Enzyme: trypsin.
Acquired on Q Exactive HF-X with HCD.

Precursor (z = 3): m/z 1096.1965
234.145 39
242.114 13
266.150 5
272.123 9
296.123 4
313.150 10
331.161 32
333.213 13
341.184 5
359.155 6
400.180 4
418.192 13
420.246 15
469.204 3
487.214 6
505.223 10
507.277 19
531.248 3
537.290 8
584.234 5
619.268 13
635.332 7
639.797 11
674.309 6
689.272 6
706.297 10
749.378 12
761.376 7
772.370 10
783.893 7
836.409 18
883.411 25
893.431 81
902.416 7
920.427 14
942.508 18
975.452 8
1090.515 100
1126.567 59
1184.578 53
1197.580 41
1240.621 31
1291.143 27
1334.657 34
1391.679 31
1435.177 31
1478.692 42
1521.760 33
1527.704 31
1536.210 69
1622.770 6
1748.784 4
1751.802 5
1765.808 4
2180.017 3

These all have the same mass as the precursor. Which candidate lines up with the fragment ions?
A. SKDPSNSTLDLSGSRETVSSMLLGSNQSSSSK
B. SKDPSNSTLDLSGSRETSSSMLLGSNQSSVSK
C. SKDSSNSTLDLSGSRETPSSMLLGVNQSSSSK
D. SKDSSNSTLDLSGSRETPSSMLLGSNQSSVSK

Candidate D.

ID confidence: confident
Fragment assignments: {"234.145": "y2", "333.213": "y3", "420.246": "y4", "507.277": "y5", "635.332": "y6", "749.378": "y7", "836.409": "y8", "893.431": "y9", "1521.760": "y15", "761.376": "y15++", "1126.567": "y22++", "1240.621": "y24++", "1291.143": "y25++", "1334.657": "y26++", "1391.679": "y27++", "1435.177": "y28++", "1478.692": "y29++", "1536.210": "y30++", "331.161": "b3", "418.192": "b4", "505.223": "b5", "619.268": "b6", "706.297": "b7", "920.427": "b9", "1765.808": "b17", "883.411": "b17++", "975.452": "b19++", "1197.580": "b23++", "1527.704": "y30-NH3++", "313.150": "b3-H2O", "400.180": "b4-H2O", "487.214": "b5-H2O", "689.272": "b7-NH3", "902.416": "b9-H2O", "1748.784": "b17-NH3", "1090.515": "precursor-NH3+++", "272.123": "internal PSS"}